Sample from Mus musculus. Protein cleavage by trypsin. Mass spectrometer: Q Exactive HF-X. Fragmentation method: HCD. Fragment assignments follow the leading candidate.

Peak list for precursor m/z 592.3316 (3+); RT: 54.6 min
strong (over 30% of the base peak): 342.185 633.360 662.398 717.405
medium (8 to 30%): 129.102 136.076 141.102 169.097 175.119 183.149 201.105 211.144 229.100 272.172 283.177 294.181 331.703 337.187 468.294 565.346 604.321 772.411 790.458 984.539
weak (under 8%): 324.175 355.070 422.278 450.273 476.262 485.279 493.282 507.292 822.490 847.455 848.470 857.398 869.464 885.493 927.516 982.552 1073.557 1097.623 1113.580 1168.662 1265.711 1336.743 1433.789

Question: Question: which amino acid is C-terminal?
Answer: R = arginine.

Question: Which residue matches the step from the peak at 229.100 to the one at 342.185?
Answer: gap=113.085; residue=leucine or isoleucine (L/I); residue mass=113.084

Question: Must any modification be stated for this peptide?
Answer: No, there is none to report.

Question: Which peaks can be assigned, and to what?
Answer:
175.119,y1
272.172,y2
468.294,y4
565.346,y5
283.177,y5²⁺
662.398,y6
331.703,y6²⁺
790.458,y7
927.516,y8
984.539,y9
1097.623,y10
1168.662,y11
1265.711,y12
633.360,y12²⁺
1336.743,y13
1433.789,y14
717.405,y14²⁺
229.100,b2
342.185,b3
848.470,b9
1113.580,b11
324.175,b3-H2O
201.105,a2
141.102,internal-PA-CO
169.097,internal-PA
183.149,internal-PL-CO
211.144,internal-PL
294.181,internal-PPV
337.187,internal-PAPA
450.273,internal-PAPAL
476.262,internal-PALGH
507.292,internal-PAPALG
604.321,internal-PALGHQ

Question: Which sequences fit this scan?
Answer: MPLPAPALGHQPPPVPR
Estimated confidence: almost certain